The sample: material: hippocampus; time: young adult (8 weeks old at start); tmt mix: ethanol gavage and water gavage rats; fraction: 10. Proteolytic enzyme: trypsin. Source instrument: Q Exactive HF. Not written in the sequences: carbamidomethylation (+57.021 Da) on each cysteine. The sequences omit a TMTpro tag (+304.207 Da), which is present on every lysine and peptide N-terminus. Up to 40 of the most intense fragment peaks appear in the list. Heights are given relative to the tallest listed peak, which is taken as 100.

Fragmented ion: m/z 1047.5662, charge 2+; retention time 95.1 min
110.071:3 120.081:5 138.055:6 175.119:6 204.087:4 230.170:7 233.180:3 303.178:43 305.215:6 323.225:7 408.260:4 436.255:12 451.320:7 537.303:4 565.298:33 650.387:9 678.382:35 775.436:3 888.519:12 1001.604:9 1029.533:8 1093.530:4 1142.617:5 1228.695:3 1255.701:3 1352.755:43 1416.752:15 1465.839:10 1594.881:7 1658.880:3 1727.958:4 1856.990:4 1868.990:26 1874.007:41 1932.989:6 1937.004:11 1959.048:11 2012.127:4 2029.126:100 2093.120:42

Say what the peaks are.
  175.119 y1
  303.178 y2
  1093.530 y10
  1416.752 y13
  1658.880 y15
  436.255 b1
  565.298 b2
  678.382 b3
  775.436 b4
  888.519 b5
  1001.604 b6
  1029.533 y10-CH4SO
  1142.617 y11-CH4SO
  1255.701 y12-CH4SO
  1352.755 y13-CH4SO
  1465.839 y14-CH4SO
  1594.881 y15-CH4SO
  1228.695 b9-H2O
  1727.958 b14-CH4SO
  408.260 a1
  537.303 a2
  650.387 a3
  305.215 whole tag

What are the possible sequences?
MELPIISSAM[Oxidation]LIGDQR
Probability: 99%

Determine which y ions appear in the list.
y1, y2, y10, y13 and y15.

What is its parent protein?
Long-chain-fatty-acid--CoA ligase ACSBG1 (Acsbg1, Q924N5), residues 586 to 601.